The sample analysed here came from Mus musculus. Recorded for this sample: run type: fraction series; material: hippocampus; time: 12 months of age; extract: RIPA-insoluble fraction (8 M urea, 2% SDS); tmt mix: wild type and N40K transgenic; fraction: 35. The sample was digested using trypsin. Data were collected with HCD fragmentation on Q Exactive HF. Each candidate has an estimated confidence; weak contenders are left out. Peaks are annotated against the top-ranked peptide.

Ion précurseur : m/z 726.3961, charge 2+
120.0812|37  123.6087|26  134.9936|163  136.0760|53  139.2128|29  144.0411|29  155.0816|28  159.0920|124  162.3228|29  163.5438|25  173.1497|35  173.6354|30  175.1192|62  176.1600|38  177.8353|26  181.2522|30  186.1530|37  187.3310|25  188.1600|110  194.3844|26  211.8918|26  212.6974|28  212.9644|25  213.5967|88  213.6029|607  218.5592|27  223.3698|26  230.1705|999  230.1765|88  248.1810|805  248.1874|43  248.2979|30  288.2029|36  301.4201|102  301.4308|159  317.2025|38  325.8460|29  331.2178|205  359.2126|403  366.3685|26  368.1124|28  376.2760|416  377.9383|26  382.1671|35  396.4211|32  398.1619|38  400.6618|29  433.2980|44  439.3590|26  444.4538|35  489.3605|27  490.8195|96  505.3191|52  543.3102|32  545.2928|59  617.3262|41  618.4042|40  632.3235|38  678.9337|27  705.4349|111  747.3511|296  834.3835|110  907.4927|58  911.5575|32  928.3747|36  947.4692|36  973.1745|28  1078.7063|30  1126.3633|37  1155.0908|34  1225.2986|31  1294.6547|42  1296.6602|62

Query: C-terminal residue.
The residue is lysine (K).

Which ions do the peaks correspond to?
159.0920: immonium W
230.1705: whole tag
331.2178: a1
359.2126: b1
376.2760: y1
505.3191: y2
545.2928: b2
618.4042: y3
632.3235: b3
705.4349: y4
747.3511: b4
834.3835: b5
907.4927: y6
947.4692: b6

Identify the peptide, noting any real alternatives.
  (+229.16)-EWSN(+0.98)SLEK(+229.16), probability 99%

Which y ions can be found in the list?
y1, y2, y3, y4 and y6.